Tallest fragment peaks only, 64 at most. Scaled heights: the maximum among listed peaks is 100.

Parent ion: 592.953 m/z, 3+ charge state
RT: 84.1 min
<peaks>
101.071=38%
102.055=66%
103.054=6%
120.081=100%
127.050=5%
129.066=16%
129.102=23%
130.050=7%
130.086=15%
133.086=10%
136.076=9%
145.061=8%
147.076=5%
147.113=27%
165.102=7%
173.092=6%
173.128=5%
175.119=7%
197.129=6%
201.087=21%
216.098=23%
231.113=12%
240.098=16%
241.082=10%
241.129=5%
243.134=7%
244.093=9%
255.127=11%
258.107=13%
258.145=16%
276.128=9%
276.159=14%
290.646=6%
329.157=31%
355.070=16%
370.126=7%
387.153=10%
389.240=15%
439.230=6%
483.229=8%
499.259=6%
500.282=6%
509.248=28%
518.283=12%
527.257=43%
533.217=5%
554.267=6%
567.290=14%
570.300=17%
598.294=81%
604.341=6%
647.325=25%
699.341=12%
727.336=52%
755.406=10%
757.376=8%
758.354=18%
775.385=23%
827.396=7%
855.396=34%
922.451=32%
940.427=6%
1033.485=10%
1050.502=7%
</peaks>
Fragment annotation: y1 147.11, y2 276.16, y3 389.24, y4 518.28, y5 647.33, y6 775.39, y7 922.45, y8 1050.50, b2 329.16, b4 527.26, b5 598.29, b6 727.34, b7 855.40, y1-H2O 129.10, y1-NH3 130.09, y2-H2O 258.15, y6-H2O 757.38, y6-NH3 758.35, y8-NH3 1033.49, b4-H2O 509.25, b4-H2O++ 255.13, b5-H2O++ 290.65, a4 499.26, a5 570.30, a6 699.34, a7 827.40, internal TA 173.09, internal AE 201.09, internal EQ-H2O 240.10, internal EL 243.13, internal EQ 258.11, internal QEE 387.15, imm(Q) 101.07, imm(E) 102.06, imm(F) 120.08
Best candidate: (cam)-RDPTAEQFQEELEK (prob. 0.75) / other (prob. 0.25)
Precursor neutral mass: 1775.837 Da

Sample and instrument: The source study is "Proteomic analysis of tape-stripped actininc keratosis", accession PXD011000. Source species: Homo sapiens. Sample conditions: material: skin stratum corneum (tape strip); clinical group: normal skin. Digestion: trypsin. The mass spectrometer used was Q Exactive, with HCD as the fragmentation method.